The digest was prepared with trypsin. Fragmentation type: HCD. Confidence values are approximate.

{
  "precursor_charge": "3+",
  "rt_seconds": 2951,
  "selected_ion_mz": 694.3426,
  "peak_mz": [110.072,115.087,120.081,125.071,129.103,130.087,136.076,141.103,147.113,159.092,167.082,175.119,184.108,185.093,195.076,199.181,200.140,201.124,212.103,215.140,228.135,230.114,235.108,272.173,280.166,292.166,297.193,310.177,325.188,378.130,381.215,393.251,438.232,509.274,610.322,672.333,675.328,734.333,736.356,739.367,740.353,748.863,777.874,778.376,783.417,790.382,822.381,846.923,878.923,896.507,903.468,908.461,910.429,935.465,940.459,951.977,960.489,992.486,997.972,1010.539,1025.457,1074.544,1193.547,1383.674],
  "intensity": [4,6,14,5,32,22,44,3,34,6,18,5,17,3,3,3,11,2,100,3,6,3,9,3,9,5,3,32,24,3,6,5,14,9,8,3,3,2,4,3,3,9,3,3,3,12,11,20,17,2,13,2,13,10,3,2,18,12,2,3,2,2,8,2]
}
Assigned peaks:
mz,ion
147.113,y1
310.177,y2
381.215,y3
438.232,y4
509.274,y5
610.322,y6
739.367,y7
910.429,y9
1025.457,y10
1193.547,y12
675.328,y13++
748.863,y14++
878.923,y16++
935.465,y17++
992.486,y18++
212.103,b2
325.188,b3
736.356,b13++
129.103,y1-H2O
130.087,y1-NH3
292.166,y2-H2O
740.353,y14-NH3++
846.923,y16-CH4SO++
903.468,y17-CH4SO++
960.489,y18-CH4SO++
195.076,b2-NH3
777.874,b14-H2O++
184.108,a2
297.193,a3
200.140,int NI-CO
228.135,int NI
230.114,int TAG
235.108,int AY
120.081,imm. F
136.076,imm. Y
778.376,b14-H2O++ isotope
Candidates, best first:
- PNILM(+15.99)FRPADGNETAGAYK | 99%
Modified residues: oxidation on M5
Theoretical neutral mass: 2080.0048 Da
Precursor mass error: +0.6 ppm
Share of listed intensity explained: 81%
Observed mass: 2080.006 Da
Cleavage: one end was not made by the enzyme